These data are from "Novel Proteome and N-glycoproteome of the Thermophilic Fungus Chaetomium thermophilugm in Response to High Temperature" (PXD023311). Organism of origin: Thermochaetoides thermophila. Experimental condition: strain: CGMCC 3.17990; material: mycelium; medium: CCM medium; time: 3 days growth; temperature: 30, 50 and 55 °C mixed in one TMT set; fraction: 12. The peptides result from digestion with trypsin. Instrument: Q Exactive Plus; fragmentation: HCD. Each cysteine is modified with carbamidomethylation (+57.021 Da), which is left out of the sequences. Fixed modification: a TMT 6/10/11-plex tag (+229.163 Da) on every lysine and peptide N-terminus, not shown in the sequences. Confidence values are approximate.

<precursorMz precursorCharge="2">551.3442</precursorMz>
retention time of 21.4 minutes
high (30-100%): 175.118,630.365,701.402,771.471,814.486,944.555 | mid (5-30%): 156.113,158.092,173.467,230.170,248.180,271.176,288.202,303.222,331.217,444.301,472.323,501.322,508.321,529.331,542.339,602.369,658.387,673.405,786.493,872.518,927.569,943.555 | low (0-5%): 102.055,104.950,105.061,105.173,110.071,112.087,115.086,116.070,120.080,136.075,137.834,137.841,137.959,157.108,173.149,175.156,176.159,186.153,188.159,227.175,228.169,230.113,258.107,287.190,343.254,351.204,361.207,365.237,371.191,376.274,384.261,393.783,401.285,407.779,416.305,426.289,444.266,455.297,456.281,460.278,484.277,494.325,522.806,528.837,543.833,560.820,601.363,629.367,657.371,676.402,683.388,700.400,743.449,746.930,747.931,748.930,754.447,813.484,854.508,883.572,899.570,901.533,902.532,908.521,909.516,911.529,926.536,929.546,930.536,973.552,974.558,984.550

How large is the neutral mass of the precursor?
1100.674 Da, which is the difference m/z − 1.00728 multiplied by 2.

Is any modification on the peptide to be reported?
Modifications to report: none.

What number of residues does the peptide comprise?
The peptide is 8 residues long.

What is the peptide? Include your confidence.
#1 TLGEAILR | secure

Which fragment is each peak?
175.118,y1
288.202,y2
401.285,y3
472.323,y4
601.363,y5
658.387,y6
771.471,y7
331.217,b1
444.301,b2
501.322,b3
630.365,b4
701.402,b5
814.486,b6
927.569,b7
157.108,y1-H2O
158.092,y1-NH3
271.176,y2-NH3
384.261,y3-NH3
455.297,y4-NH3
754.447,y7-NH3
426.289,b2-H2O
683.388,b5-H2O
303.222,a1
416.305,a2
602.369,a4
673.405,a5
786.493,a6
899.570,a7
542.339,precursor-H2O²⁺
227.175,IL internal
258.107,GEA internal
371.191,LGEA internal
102.055,imm E
112.087,imm R-NH3
230.170,whole tag